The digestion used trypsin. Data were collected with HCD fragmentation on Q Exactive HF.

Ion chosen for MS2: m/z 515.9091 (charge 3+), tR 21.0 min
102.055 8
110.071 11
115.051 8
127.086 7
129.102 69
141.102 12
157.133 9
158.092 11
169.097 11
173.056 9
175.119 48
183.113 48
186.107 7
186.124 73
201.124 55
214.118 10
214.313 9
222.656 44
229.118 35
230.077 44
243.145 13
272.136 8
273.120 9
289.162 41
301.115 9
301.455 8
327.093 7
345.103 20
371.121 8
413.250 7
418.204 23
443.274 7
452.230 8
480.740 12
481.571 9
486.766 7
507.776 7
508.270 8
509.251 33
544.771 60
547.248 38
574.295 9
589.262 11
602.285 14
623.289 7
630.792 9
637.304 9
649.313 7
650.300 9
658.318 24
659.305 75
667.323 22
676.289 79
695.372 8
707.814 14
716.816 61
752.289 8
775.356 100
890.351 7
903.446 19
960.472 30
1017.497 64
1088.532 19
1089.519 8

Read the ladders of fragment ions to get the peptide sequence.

Neutral precursor mass: 1544.705 Da, from m/z 515.9091 at charge 3+.

y series | from C-terminus | start H2O + H+ (19.018):
y1 175.119: +156.101 = R
y2 289.162: +114.043 = N
y3 418.204: +129.042 = E
y4 547.248: +129.044 = E
y5 676.289: +129.041 = E
y6 775.356: +99.067 = V
y7 903.446: +128.090 = K
y8 960.472: +57.026 = G
y9 1017.497: +57.025 = G
y10 1088.532: +71.035 = A
MH+ - last y ion: 457.18 = a gap that this step does not resolve

The steps fix (457.18 Da)AGGKVEEENR, where a mass stands for residues that they leave open.

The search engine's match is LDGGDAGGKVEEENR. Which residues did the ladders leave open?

Gap 457.18 -> LDGGD (457.181)
Calculated mass 1544.707 Da; observed 1544.705 Da.

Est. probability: 0.99
Peaks accounted for: 102.06 = Imm-E, 115.05 = int(GG), 158.09 = y1-17, 173.06 = int(DG), 175.12 = y1, 186.12 = int(GK), 201.12 = a2, 229.12 = b2, 230.08 = int(DGG), 243.15 = int(GGK), 272.14 = y2-17, 289.16 = y2, 301.12 = int(GGDA), 345.10 = int(DGGD), 418.20 = y3, 452.23 = y7^2+, 480.74 = y8^2+, 509.25 = y9^2+, 544.77 = y10^2+, 547.25 = y4, 602.29 = y11^2+, 630.79 = y12^2+, 650.30 = y13-18^2+, 659.31 = y13^2+, 676.29 = y5, 707.81 = y14-18^2+, 716.82 = y14^2+, 775.36 = y6, 903.45 = y7, 960.47 = y8, 1017.50 = y9, 1088.53 = y10